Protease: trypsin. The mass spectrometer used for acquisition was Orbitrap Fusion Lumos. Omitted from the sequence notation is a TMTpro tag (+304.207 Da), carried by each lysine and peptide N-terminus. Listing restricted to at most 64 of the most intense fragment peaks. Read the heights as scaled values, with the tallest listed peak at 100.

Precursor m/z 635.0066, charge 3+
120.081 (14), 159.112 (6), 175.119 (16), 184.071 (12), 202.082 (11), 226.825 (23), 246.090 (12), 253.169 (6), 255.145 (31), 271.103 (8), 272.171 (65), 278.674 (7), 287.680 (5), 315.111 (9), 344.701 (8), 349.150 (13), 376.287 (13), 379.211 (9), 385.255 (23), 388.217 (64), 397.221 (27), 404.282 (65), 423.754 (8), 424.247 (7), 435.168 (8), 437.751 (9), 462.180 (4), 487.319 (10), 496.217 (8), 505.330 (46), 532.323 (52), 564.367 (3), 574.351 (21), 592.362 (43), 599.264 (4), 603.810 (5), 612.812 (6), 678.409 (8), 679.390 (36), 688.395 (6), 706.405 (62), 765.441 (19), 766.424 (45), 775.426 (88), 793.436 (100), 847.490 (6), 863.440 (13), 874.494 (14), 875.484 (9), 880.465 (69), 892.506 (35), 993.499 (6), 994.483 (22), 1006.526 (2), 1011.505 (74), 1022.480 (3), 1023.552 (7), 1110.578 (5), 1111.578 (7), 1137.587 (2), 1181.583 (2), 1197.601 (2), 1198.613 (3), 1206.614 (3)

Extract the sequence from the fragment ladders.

The precursor ion (m/z 635.0066, charge 3+) has a neutral mass of 1901.998 Da.

y ladder, starting at 19.018 for water plus a proton, read from the C-terminus:
y1 175.119: +156.101 = R
y2 272.171: +97.052 = P
y3 385.255: +113.084 = L/I
y4 532.323: +147.068 = F
y5 679.390: +147.067 = F
y6 766.424: +87.034 = S
y7 880.465: +114.041 = N
y8 1011.505: +131.040 = M
y9 1110.578: +99.073 = V
y10 1197.601: +87.023 = S
Beyond the last y ion, up to the whole peptide (MH+): 705.40 = residues not identified by this step

b fragments, read from the N-terminus, starting with one proton (1.007):
b1 404.282: +403.275 = V with the terminal +304.21
b2 505.330: +101.048 = T
b3 592.362: +87.032 = S
b4 706.405: +114.043 = N
b5 793.436: +87.031 = S
b6 892.506: +99.070 = V
b7 1023.552: +131.046 = M
b8 1137.587: +114.035 = N

The match is the peptide VTSNSVMNSFFIPR. Its calculated mass is 1901.999 Da. These steps cannot tell L from I.

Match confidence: 99%
Marked peaks: 120.081 (F immonium), 175.119 (y1), 184.071 (int SN-18), 202.082 (int SN), 246.090 (int MN), 255.145 (y2-17), 272.171 (y2), 349.150 (int NSF), 376.287 (a1), 385.255 (y3), 404.282 (b1), 487.319 (b2-18), 496.217 (int NSFF), 505.330 (b2), 532.323 (y4), 564.367 (a3), 574.351 (b3-18), 592.362 (b3), 678.409 (a4), 679.390 (y5), 688.395 (b4-18), 706.405 (b4), 765.441 (a5), 766.424 (y6), 775.426 (b5-18), 793.436 (b5), 863.440 (y7-17), 874.494 (b6-18), 875.484 (b6-17), 880.465 (y7), 892.506 (b6), 993.499 (y8-18), 994.483 (y8-17), 1006.526 (b7-17), 1011.505 (y8), 1023.552 (b7), 1110.578 (y9), 1137.587 (b8), 1197.601 (y10), 1206.614 (b9-18)